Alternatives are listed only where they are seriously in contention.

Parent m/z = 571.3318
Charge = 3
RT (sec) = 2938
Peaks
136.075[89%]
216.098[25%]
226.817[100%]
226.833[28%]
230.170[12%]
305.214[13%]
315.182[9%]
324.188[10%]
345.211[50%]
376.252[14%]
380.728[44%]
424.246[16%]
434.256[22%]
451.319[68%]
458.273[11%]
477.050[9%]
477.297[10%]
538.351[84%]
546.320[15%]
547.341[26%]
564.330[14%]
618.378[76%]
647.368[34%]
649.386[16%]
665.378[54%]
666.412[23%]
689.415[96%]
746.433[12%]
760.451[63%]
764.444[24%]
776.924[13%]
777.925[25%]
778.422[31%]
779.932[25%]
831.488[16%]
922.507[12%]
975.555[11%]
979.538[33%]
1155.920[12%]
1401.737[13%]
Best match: (tmtpro)-EIAAAASGAQSK(tmtpro) - 99%
PTMs: a TMTpro tag on the N-terminus and a TMTpro tag on K12
Molecular formula: C61[13C]14H128N16[15N]4O24
Precursor mass error: -1.5 ppm
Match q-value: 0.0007
From protein: Putative methyl accepting chemotaxis protein (Bd1340, Q6MNB9)
Position in protein: 478-489
Species: Bdellovibrio bacteriovorus
Neutral mass: 1710.974 Da
Fragment annotation:
ion	m/z
internal-ASG	216.098
intact tag	305.214
b1	434.256
y1	451.319
y2	538.351
b2	547.341
b3	618.378
y3-NH3	649.386
y3	666.412
b4	689.415
b5	760.451
b6	831.488

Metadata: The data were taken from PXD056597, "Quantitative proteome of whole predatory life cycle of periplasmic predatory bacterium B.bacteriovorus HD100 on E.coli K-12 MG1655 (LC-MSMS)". The sample is from Bdellovibrio bacteriovorus HD100. Sample details: strain: HD100 and K-12 MG1655; material: cell pellet; genotype: wild type; medium: Ca/HEPES buffer. Digest: trypsin. Note that the instrument was Orbitrap Fusion Lumos.